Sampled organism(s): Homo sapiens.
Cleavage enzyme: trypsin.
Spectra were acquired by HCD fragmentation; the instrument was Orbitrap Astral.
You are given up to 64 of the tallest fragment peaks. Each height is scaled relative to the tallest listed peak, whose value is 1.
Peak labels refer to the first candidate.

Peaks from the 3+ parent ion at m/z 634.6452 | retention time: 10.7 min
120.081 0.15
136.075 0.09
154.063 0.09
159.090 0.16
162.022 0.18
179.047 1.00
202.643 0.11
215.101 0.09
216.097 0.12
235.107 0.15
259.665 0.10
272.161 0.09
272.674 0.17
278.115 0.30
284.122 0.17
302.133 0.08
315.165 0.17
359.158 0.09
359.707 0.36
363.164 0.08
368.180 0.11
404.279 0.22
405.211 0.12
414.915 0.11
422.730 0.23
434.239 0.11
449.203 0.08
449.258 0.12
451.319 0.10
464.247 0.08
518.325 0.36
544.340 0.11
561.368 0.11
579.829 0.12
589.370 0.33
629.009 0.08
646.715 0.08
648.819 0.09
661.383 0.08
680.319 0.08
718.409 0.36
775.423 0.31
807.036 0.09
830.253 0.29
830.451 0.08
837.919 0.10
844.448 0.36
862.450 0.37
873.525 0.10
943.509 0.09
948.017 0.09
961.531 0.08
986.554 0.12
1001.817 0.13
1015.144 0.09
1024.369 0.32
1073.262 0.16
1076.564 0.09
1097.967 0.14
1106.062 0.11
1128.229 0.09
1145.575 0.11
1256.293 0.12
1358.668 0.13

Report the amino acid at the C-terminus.
The residue is cysteine (C).

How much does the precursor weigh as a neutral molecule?
From (m/z − 1.00728) × 3 we get 1900.914 Da.

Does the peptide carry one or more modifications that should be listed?
Yes, it is modified: a TMTpro tag on the N-terminus and carbamidomethylation on C15.

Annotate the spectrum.
y1 +C(+57.02) at 179.047 | y2 +V at 278.115 | b1 +(+304.21)-V at 404.279 | b2 +N at 518.325 | b3 +A at 589.370 | b4 +E at 718.409 | b5 +G at 775.423 | b6 +S at 862.450 | b7 +V at 961.531 | b8 +D at 1076.564 | b6-H2O at 844.448 | b7-H2O at 943.509 | b9-H2O at 1145.575 | a3 at 561.368 | int(VD) at 215.101 | int(SQ) at 216.097 | int(FS) at 235.107 | int(SVD-H2O) at 284.122 | int(SVD) at 302.133 | int(SQV) at 315.165 | int(GSVD) at 359.158 | int(FSQ) at 363.164 | int(DSVF) at 449.203 | F immonium at 120.081

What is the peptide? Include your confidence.
(+304.21)-VNAEGSVDSVFSQVC(+57.02)
P(correct): 99%